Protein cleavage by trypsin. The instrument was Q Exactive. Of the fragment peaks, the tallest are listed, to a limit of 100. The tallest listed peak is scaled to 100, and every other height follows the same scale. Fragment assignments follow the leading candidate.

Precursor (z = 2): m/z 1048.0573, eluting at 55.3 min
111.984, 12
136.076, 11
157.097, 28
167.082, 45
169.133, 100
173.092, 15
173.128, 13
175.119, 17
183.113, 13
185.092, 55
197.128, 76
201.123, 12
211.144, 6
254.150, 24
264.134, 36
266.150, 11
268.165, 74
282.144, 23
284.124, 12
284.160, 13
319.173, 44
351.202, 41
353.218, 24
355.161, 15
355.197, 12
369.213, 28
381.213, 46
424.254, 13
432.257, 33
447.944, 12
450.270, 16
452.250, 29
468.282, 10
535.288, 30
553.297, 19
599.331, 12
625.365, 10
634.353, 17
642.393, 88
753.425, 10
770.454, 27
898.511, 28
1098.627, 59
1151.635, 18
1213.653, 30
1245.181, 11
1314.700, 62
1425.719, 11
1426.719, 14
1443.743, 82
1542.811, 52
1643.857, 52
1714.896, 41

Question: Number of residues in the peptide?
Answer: Its length is 20 residues.

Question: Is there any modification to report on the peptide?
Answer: Negative.

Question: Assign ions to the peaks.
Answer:
175.12 y1 +R
319.17 y3 +GS
432.26 y4 +L
642.39 y6 +PI
770.45 y7 +Q
898.51 y8 +Q
1098.63 y10 +SL
1213.65 y11 +D
1314.70 y12 +T
1443.74 y13 +E
1542.81 y14 +V
1643.86 y15 +T
1714.90 y16 +A
185.09 b2 +PS
282.14 b3 +P
381.21 b4 +V
452.25 b5 +A
553.30 b6 +T
625.37 y6-NH3
753.43 y7-NH3
1426.72 y13-NH3
167.08 b2-H2O
264.13 b3-H2O
535.29 b6-H2O
634.35 b7-H2O
157.10 a2
254.15 a3
353.22 a4
424.25 a5
169.13 internal PV-CO
173.09 internal AT
173.13 internal TV-CO
183.11 internal TV-H2O
197.13 internal PV
201.12 internal TV
211.14 internal PI
266.15 internal SPV-H2O
268.17 internal PVA
284.16 internal SPV
355.20 internal SPVA
369.21 internal PVAT
468.28 internal PVATV

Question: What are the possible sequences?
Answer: PSPVATVETDSLQQPILGSR
Confidence in the match: confident

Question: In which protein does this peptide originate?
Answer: Photosystem I assembly protein Ycf4 (ycf4, Q31QI3), residues 2 to 21; it is shared, with other genes numbering 1.

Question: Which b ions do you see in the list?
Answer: b2, b3, b4, b5 and b6.